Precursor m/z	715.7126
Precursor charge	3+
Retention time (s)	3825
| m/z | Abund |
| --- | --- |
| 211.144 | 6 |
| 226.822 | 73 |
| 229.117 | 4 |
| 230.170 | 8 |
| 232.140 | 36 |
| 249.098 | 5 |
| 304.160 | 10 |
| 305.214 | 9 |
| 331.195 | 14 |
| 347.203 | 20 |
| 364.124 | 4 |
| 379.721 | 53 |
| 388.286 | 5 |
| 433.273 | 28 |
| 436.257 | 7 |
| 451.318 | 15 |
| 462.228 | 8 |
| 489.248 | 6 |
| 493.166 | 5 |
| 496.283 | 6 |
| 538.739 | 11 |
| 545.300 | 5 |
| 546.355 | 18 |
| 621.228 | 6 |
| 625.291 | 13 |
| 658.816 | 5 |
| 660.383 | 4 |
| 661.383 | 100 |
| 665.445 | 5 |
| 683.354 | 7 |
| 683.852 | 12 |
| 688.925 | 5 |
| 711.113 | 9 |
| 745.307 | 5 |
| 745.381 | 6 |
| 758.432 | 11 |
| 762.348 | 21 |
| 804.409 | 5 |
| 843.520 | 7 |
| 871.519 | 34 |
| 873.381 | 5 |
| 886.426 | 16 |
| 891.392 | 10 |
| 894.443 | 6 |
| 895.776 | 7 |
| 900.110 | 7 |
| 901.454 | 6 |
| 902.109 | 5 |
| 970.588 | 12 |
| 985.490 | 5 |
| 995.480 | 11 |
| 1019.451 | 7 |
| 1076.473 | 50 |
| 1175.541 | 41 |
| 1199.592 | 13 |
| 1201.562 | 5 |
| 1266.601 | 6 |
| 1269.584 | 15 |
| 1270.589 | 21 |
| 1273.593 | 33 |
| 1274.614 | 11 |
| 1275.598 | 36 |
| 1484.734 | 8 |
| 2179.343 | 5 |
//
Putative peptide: [TMTpro]-QLDPLVVGQEHYDTAR - 0.99
PTMs: a TMTpro tag on the N-terminus
Formula: C88[13C]7H150N24[15N]2O30
Calculated mass: 2144.1187 Da
Precursor error: -1.3 ppm
Explained intensity: 46%
Cleavages seen: 13 of 15
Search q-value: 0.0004
Observed mass: 2144.116 Da
Order not shown by the fragments: T14-R16
Labelled peaks:
* 347.203 = y3
* 462.228 = y4
* 625.291 = y5
* 762.348 = y6
* 891.392 = y7
* 1019.451 = y8
* 1076.473 = y9
* 538.739 = y9++
* 1175.541 = y10
* 1274.614 = y11
* 1484.734 = y13
* 433.273 = b1
* 546.355 = b2
* 661.383 = b3
* 758.432 = b4
* 871.519 = b5
* 970.588 = b6
* 873.381 = y7-H2O
* 843.520 = a5
* 211.144 = internal PL
* 229.117 = internal LD
* 305.214 = whole tag

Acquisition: Digest: trypsin. The mass spectrometer was Orbitrap Fusion Lumos.